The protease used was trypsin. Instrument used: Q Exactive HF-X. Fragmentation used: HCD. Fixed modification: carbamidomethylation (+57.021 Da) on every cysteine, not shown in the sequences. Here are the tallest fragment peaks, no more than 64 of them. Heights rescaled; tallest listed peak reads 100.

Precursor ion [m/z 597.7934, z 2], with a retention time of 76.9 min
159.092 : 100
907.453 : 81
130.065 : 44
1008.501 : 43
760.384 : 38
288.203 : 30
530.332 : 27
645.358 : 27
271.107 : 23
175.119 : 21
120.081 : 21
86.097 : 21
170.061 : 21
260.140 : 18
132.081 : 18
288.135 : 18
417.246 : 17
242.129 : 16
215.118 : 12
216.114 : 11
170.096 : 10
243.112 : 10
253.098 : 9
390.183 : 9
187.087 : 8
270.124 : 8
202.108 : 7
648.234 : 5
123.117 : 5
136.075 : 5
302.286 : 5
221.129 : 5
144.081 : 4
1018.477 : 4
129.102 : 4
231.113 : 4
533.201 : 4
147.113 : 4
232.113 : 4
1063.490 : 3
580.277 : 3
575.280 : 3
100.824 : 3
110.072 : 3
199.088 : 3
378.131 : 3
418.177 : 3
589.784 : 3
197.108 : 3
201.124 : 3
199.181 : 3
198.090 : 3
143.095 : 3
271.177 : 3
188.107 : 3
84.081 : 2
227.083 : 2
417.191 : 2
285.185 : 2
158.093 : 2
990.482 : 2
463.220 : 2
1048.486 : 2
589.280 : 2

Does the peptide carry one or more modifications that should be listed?
No modifications to list.

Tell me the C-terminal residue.
It is arginine (R).

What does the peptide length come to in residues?
Its length is 9 residues.

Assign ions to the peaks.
{"y1": 175.119, "y2": 288.203, "y3": 417.246, "y4": 530.332, "y5": 645.358, "y6": 760.384, "y7": 907.453, "y8": 1008.501, "b2": 288.135, "y1-NH3": 158.093, "y2-NH3": 271.177, "y8-H2O": 990.482, "b2-H2O": 270.124, "b3-H2O": 417.191, "a2": 260.140, "prec-NH3^2": 589.280, "int(FDD)": 378.131, "imm L/I": 86.097, "imm F": 120.081, "imm W": 159.092}

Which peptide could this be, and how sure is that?
WTFDDIEIR
Est. probability: 99%

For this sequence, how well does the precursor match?
The m/z should be 597.7931 in theory, so the error is +0.5 ppm.

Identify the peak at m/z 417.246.
m/z 417.246 is y3: the last 3 residues (EIR), charge 1+.

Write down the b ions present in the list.
b2.

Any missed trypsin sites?
No missed cleavages.